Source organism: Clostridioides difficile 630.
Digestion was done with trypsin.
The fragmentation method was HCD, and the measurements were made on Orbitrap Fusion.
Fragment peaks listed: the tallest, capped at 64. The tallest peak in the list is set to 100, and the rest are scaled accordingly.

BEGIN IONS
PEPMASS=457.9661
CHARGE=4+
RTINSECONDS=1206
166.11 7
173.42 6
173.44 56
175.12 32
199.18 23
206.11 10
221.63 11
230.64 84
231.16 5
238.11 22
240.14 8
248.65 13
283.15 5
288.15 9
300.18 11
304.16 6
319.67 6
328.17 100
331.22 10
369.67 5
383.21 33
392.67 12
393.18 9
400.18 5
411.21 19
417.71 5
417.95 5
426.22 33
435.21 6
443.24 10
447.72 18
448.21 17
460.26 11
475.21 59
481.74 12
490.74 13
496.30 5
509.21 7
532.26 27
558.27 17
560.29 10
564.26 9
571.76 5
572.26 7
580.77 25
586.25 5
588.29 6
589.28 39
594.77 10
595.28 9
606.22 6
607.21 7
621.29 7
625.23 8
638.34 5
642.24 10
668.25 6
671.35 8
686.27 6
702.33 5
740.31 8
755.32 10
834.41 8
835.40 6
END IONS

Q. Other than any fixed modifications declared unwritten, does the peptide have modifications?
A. Modified: yes (oxidation on M4 and oxidation on M7).

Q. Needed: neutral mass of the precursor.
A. That works out to 1827.835 Da: (m/z − 1.00728) × 4.

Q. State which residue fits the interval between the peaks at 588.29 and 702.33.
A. Gap of 114.04 observed, consistent with residue mass 114.04 for asparagine (N).

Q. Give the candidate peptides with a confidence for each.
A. {"RGNM[Oxidation]LNM[Oxidation]EYIDERR": "99%"}

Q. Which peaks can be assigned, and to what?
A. 166.11 -> y2(2+), 175.12 -> y1, 221.63 -> y3-18(2+), 230.64 -> y3(2+), 238.11 -> b4(2+), 288.15 -> y4(2+), 300.18 -> a3, 328.17 -> b3, 331.22 -> y2, 411.21 -> b4-64, 417.71 -> y6-17(2+), 426.22 -> y6(2+), 443.24 -> y3-17, 460.26 -> y3, 475.21 -> b4, 481.74 -> y7-18(2+), 490.74 -> y7(2+), 532.26 -> y8-64(2+), 558.27 -> y4-17, 560.29 -> a5, 564.26 -> y8(2+), 588.29 -> b5, 638.34 -> b6-64, 671.35 -> y5-17, 702.33 -> b6, 834.41 -> y6-17

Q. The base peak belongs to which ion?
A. m/z 328.17 is identified as b3, representing the first 3 residues (RGN), charge 1+.

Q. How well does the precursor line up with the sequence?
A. The theoretical value, m/z 457.9662, yields a relative error of -0.2 ppm.